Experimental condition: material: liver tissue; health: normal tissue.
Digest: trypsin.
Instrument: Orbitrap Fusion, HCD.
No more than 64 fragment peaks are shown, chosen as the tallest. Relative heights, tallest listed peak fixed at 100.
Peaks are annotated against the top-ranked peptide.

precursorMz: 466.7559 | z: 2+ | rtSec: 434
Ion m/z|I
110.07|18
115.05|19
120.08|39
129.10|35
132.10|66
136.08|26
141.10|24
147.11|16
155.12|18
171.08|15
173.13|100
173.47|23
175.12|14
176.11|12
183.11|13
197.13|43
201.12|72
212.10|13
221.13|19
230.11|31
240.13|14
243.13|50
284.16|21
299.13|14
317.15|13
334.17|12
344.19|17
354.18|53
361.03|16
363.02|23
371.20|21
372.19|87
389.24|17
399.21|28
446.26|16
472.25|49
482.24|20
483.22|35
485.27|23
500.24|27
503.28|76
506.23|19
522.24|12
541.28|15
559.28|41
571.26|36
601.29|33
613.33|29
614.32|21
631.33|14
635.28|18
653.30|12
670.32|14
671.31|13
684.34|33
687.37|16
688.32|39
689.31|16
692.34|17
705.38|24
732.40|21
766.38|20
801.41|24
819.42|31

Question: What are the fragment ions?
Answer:
  132.10 y1
  173.13 a2
  183.11 b2-H2O
  201.12 b2
  243.13 y2-H2O
  284.16 b3-H2O
  299.13 internal STQ-H2O
  317.15 internal STQ
  472.25 internal TQK(+114.04)
  482.24 internal QK(+114.04)E-H2O
  485.27 y3-H2O
  500.24 internal QK(+114.04)E
  503.28 y3
  559.28 internal STQK(+114.04)
  601.29 internal TQK(+114.04)E
  613.33 y4-H2O
  614.32 y4-NH3
  801.41 b6
  819.42 y6

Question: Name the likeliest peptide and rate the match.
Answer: ISTQK(+114.04)EI [confident]

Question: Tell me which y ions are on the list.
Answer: y1, y3 and y6.

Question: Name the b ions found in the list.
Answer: b2 and b6.